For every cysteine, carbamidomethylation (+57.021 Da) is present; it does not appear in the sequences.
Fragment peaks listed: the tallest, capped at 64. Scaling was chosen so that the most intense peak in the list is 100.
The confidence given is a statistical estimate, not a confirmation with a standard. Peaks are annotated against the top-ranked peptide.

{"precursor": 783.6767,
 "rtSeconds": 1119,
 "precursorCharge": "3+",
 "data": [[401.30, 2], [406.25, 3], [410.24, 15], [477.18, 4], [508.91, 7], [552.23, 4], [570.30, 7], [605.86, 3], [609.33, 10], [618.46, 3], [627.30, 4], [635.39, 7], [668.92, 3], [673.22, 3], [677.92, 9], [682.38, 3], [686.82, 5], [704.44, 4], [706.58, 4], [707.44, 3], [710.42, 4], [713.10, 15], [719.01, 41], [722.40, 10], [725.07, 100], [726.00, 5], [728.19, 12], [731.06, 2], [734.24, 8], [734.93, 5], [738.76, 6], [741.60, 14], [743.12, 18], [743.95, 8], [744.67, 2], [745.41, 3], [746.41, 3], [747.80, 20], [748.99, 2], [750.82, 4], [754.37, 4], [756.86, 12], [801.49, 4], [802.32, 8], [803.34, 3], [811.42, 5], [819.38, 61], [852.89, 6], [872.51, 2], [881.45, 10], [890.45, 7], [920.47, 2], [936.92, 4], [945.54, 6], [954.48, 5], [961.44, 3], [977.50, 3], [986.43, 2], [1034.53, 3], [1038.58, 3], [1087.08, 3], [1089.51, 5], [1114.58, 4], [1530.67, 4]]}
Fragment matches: 406.25 (y_4), 635.39 (y_7), 722.40 (y_8), 819.38 (y_9), 410.24 (y_9 2+), 920.47 (y_10), 977.50 (y_11), 1034.53 (y_12), 682.38 (y_16 2+), 754.37 (y_18 2+), 811.42 (y_20 2+), 890.45 (y_22 2+), 954.48 (y_23 2+), 570.30 (b_6), 627.30 (b_7), 728.19 (b_8), 986.43 (b_12), 1114.58 (b_13), 686.82 (b_17 2+), 1530.67 (b_19), 936.92 (b_23 2+), 704.44 (y_8-H2O), 801.49 (y_9-H2O), 881.45 (y_22-H2O 2+), 552.23 (b_6-H2O), 710.42 (b_8-H2O), 677.92 (b_17-H2O 2+), 756.86 (b_19-H2O 2+), 609.33 (b_7-H2O or y_15-H2O 2+)
Likeliest peptide: ASPGEQGTGGSGQGGSGGTPSGTAGSSR
Confidence: leaning
Alternative assignments: ASPGEQGTGGGSQGGSGGTPSGTAGSSR - doubtful
Measured neutral mass: 2348.008 Da

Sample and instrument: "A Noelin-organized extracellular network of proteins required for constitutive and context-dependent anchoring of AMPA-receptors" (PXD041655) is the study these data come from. The study's record names Mus musculus and Rattus norvegicus. Protein digestion was performed with trypsin. Fragmentation was done with CID. MS2 resolution: low (0.5 m/z tolerance).